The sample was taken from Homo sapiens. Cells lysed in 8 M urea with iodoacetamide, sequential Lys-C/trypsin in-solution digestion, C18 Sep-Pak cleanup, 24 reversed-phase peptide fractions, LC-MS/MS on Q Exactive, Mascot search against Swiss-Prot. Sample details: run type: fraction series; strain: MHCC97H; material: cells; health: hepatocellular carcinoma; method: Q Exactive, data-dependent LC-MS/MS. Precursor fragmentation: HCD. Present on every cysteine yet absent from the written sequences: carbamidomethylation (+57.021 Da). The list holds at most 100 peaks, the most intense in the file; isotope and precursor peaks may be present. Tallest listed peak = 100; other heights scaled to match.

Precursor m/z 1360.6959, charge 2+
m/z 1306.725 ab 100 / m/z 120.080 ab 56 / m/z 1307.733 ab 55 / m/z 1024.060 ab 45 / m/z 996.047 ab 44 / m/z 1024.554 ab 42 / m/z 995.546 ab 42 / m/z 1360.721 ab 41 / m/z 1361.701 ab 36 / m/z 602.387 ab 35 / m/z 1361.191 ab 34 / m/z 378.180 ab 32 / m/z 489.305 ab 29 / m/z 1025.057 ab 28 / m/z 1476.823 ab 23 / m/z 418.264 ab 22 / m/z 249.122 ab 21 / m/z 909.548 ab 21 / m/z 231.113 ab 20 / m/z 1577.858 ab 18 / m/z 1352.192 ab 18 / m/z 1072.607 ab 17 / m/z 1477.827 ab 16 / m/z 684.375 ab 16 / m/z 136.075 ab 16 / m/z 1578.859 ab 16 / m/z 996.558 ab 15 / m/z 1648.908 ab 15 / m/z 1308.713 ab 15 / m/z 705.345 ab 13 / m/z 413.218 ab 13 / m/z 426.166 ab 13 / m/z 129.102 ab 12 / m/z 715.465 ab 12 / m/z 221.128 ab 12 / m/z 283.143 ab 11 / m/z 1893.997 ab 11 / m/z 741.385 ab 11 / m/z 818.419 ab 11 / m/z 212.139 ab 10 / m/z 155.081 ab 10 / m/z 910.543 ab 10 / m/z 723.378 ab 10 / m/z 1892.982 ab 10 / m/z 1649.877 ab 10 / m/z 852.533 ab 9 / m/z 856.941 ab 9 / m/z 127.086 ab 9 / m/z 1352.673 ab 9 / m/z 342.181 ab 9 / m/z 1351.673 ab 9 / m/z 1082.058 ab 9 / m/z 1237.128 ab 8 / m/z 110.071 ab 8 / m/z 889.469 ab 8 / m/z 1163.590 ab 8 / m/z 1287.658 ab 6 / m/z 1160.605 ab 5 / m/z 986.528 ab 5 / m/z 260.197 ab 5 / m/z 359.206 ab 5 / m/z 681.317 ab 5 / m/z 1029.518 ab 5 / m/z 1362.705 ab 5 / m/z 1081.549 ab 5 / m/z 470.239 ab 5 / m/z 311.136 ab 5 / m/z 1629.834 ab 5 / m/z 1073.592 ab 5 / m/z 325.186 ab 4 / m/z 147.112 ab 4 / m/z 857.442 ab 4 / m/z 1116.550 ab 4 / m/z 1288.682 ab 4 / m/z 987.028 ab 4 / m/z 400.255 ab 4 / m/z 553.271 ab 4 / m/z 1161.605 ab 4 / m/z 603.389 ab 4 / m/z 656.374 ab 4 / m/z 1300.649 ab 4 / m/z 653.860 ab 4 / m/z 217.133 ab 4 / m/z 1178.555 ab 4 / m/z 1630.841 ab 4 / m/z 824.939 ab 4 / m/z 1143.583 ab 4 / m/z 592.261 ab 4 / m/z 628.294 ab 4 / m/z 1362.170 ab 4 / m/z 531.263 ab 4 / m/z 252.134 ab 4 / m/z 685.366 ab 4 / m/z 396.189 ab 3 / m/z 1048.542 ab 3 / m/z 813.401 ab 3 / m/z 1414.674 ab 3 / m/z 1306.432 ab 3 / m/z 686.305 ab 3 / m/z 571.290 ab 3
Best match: FTFYDGPPFATGLPHYGHILAGTIK (near certain, 99%)
Modified residues: none
Molecular formula: C132H186N30O33
Share of listed intensity explained: 71%
Source protein: Isoleucine--tRNA ligase, cytoplasmic (IARS1, P41252)
Protein's organism: Homo sapiens
Measured neutral mass: 2719.377 Da
Annotated peaks:
| m/z | ion |
|---|---|
| 110.07 | immonium H |
| 120.08 | immonium F |
| 127.09 | internal GP-CO |
| 129.10 | y(1)-H2O+ |
| 136.08 | immonium Y |
| 147.11 | y(1)+ |
| 155.08 | internal GP |
| 221.13 | a(2)+ |
| 231.11 | b(2)-H2O+ |
| 249.12 | b(2)+ |
| 252.13 | internal GPP |
| 260.20 | y(2)+ |
| 283.14 | internal FY-CO |
| 311.14 | internal FY |
| 342.18 | internal PPF |
| 378.18 | b(3)-H2O+ |
| 396.19 | b(3)+ |
| 400.26 | y(4)-H2O+ |
| 413.22 | internal PPFA |
| 418.26 | y(4)+ |
| 426.17 | internal FYD |
| 489.31 | y(5)+ |
| 592.26 | internal PHYGH |
| 602.39 | y(6)+ |
| 603.39 | y(6)+ isotope |
| 653.86 | y(12)++ |
| 705.35 | internal PHYGHI |
| 715.47 | y(7)+ |
| 852.53 | y(8)+ |
| 909.55 | y(9)+ |
| 910.54 | y(9)+ isotope |
| 986.53 | y(19)-H2O++ |
| 987.03 | y(19)-H2O++ isotope |
| 995.55 | y(19)++ |
| 996.05 | y(19)++ isotope |
| 1024.06 | y(20)++ |
| 1024.55 | y(20)++ isotope |
| 1025.06 | y(20)++ 2nd isotope |
| 1072.61 | y(10)+ |
| 1081.55 | y(21)++ |
| 1082.06 | y(21)++ isotope |
| 1116.55 | b(20)++ |
| 1287.66 | b(24)++ |
| 1306.73 | y(12)+ |
| 1307.73 | y(12)+ isotope |
| 1351.67 | p-H2O++ |
| 1352.19 | p-NH3++ |
| 1414.67 | b(13)+ |
| 1476.82 | y(14)+ |
| 1477.83 | y(14)+ isotope |
| 1577.86 | y(15)+ |
| 1578.86 | y(15)+ isotope |
| 1648.91 | y(16)+ |